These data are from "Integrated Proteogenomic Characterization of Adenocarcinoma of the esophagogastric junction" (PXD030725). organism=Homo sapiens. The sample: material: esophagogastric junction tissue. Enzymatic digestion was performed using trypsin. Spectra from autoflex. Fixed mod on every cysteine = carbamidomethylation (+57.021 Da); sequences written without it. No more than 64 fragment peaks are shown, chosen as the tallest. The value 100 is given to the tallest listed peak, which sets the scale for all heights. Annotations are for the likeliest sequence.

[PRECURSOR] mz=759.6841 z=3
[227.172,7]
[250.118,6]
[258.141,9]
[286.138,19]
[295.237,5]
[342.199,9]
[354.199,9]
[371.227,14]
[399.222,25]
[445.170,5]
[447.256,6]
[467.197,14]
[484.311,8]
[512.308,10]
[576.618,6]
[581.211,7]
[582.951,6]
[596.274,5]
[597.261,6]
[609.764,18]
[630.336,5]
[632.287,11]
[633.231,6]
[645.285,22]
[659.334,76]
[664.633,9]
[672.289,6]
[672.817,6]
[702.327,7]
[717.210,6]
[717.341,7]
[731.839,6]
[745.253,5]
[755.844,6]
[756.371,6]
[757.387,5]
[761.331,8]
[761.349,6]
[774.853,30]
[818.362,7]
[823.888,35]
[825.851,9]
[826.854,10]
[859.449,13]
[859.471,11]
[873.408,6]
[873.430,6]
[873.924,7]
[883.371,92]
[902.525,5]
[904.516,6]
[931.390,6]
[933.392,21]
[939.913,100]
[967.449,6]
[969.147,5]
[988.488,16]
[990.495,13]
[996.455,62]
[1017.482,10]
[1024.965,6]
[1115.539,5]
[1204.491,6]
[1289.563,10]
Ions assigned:
a3 258.141
b3 286.138
internal DIL 342.199
a4 371.227
b4 399.222
y4 447.256
a5 484.311
b5 512.308
y6 659.334
y18(3+) 702.327
b7 756.371
y13(2+) 761.331
y14(2+) 825.851
y8 859.449
y15(2+) 883.371
y16-NH3(2+) 931.390
y16(2+) 939.913
y9 988.488
y17(2+) 996.455
b11 1289.563
Interpretation: GDILLDENCCVESLPDKDGK
Conf.: 90%
Formula: C93H153N25O37S2
Calculated monoisotopic mass: 2276.0301 Da
Explained intensity: 56%
From protein: Switch-associated protein 70 (SWAP70, Q9UH65)
Protein positions: 252-271
Stretches of unproven order: G1-D2, N8-V11, S13-L14, P15-D16, K17-K20